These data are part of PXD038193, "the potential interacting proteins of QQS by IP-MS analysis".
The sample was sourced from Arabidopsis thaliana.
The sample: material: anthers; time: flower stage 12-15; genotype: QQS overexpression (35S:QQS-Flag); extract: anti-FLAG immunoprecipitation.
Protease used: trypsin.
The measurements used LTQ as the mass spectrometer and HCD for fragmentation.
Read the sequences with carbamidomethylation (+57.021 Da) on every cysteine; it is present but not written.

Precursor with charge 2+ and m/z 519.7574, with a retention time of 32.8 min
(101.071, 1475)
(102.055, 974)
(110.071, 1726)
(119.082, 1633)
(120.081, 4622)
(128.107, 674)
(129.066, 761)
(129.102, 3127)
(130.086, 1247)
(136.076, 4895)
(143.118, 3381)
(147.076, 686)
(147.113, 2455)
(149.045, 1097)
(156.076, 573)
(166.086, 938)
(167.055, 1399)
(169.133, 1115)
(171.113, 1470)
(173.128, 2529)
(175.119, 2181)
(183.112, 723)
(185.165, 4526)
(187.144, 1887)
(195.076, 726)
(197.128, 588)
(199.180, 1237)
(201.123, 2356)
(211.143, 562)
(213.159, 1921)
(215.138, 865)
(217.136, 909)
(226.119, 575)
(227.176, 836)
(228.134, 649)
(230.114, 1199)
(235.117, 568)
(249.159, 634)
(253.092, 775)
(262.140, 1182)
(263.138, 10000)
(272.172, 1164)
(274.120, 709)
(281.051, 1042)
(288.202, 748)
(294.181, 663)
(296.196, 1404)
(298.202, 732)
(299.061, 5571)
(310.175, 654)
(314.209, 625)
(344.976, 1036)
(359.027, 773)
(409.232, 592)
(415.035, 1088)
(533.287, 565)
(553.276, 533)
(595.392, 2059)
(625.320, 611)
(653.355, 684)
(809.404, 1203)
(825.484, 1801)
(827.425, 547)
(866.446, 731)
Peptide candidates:
1. TQAVEEAYK, probability 0.35
Measured neutral mass: 1037.500 Da
Annotated peaks:
imm. Q	101.071
imm. E	102.055
y1-H2O	129.102
y1-NH3	130.086
imm. Y	136.076
y1	147.113
b2	230.114
y2	310.175
y7	809.404